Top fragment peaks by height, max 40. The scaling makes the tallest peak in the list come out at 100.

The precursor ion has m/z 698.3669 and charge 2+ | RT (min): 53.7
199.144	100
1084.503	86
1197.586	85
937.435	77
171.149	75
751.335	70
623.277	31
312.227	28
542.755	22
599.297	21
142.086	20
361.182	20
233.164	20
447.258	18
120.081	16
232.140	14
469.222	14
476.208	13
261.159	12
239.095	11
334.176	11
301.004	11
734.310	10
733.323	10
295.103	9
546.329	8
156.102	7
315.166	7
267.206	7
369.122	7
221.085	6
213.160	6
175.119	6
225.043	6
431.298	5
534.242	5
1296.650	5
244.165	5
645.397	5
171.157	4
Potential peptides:
1. VVLFK(+58.01)QFDEGR (confidence 0.75)
Fragment assignments:
120.081,F immonium
171.149,a2
175.119,y1
199.144,b2
213.160,VL internal
232.140,y2
233.164,LF-CO internal
261.159,LF internal
312.227,b3
315.166,K(+58.01)Q internal
334.176,FK(+58.01) internal
361.182,y3
447.258,LFK(+58.01) internal
469.222,y7++
476.208,y4
534.242,y8-NH3++
542.755,y8++
546.329,VLFK(+58.01) internal
599.297,y9++
623.277,y5
645.397,b5
733.323,y6-H2O
734.310,y6-NH3
751.335,y6
937.435,y7
1084.503,y8
1197.586,y9
1296.650,y10

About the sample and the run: The sample derives from Frankliniella sp. BIOUG14947-G11. The sample: material: whole insect; extract: anti-lactyllysine immunoaffinity enrichment. Peptides were generated by digestion with trypsin. Instrument used: Q Exactive HF. Fragmentation used: HCD.